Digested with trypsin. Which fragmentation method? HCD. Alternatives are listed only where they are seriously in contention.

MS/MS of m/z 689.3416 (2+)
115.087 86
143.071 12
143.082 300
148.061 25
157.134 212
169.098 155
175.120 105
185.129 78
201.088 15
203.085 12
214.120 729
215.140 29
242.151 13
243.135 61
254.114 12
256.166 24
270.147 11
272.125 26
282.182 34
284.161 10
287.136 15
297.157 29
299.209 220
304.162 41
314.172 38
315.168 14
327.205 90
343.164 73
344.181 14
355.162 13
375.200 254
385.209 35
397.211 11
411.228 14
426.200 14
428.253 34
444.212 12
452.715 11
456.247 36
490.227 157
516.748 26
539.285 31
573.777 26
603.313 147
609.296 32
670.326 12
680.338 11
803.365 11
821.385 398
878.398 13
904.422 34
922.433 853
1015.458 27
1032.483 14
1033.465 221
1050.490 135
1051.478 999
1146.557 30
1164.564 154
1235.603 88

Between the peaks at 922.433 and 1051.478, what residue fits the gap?
Gap of 129.045 observed, consistent with residue mass 129.043 for glutamine (Q) with deamidation.

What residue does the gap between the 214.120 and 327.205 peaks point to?
Here the gap is 113.085, a match for leucine or isoleucine (L/I) with its residue mass of 113.084.

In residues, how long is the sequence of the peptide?
Peptide length = 13 residues.

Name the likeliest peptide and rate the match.
AAAIQ[Deamidated]TMSLDAER (confident, 99%)

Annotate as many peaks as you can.
1051.478	y(9)+
922.433	y(8)+
214.120	b(3)+
821.385	y(7)+
143.082	b(2)+
375.200	y(3)+
1033.465	y(9)-H2O+
299.209	a(4)+
157.134	internal AI-CO
490.227	y(4)+
1164.564	y(10)+
603.313	y(5)+
175.120	y(1)+
327.205	b(4)+
1235.603	y(11)+
115.087	a(2)+
185.129	internal AI
243.135	internal IQ[Deamidated]
304.162	y(2)+
314.172	internal AIQ[Deamidated]
456.247	b(5)+
385.209	internal AAIQ[Deamidated]
428.253	a(5)+
904.422	y(8)-H2O+
609.296	y(11)-H2O++
539.285	b(6)-H2O+
1146.557	y(10)-H2O+
215.140	internal IQ[Deamidated]-CO
573.777	y(10)-H2O++
256.166	internal AAI
287.136	y(2)-NH3+
201.088	internal AE
344.181	internal IQ[Deamidated]T
670.326	b(7)-H2O+
452.715	y(8)-H2O++
680.338	precursor-H2O++

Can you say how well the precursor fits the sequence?
The deviation from the calculated m/z of 689.3376 is +5.9 ppm.

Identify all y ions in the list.
y1, y2, y3, y4, y5, y7, y8, y9, y10 and y11.

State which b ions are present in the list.
b2, b3, b4 and b5.